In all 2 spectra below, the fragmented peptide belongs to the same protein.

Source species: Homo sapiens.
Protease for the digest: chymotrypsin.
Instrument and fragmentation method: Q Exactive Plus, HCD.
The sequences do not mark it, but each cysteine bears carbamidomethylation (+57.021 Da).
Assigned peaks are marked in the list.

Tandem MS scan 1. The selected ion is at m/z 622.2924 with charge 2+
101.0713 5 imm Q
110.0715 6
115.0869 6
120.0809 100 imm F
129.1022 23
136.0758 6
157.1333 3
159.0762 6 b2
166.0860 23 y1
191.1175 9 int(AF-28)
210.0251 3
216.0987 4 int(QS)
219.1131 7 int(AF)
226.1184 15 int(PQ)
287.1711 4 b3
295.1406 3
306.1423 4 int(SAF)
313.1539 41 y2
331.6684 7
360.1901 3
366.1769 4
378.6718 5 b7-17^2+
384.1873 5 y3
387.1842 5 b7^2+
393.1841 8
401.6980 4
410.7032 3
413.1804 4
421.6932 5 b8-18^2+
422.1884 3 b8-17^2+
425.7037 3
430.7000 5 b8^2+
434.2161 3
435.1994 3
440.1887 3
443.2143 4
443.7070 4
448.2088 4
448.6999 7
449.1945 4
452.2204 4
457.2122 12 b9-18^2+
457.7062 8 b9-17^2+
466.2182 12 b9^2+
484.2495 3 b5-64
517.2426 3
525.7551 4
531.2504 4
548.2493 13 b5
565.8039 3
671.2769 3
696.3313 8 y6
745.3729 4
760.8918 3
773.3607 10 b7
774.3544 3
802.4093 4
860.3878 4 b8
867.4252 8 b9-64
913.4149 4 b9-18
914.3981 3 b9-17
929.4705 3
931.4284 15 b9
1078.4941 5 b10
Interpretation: TGKM[Oxidation]NPQSAFF, 99%

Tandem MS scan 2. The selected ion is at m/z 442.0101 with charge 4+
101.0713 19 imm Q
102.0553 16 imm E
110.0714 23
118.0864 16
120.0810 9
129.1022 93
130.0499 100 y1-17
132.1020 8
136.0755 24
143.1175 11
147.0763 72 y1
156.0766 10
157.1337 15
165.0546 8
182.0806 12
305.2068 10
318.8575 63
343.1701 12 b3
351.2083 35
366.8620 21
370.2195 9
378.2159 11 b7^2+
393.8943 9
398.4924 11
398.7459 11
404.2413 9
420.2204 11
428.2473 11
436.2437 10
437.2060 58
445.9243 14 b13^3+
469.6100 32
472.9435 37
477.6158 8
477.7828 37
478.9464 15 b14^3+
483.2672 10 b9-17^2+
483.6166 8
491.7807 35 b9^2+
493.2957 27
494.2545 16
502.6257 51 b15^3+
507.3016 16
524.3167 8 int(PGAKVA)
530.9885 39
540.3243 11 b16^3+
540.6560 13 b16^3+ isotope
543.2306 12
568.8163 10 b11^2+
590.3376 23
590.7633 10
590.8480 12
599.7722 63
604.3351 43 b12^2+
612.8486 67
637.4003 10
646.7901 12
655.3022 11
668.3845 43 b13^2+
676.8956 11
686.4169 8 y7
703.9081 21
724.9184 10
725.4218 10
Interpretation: RGEAGKRQVPGAKVALQ, 99%

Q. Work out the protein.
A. Sterol carrier protein 2 (SCP2, P22307).

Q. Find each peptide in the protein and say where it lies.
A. RGEAGKRQVPGAKVALQ (373-389), TGKMNPQSAFF (509-519).

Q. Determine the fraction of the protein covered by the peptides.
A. The peptides cover 28 of the 547 residues, i.e. 5%.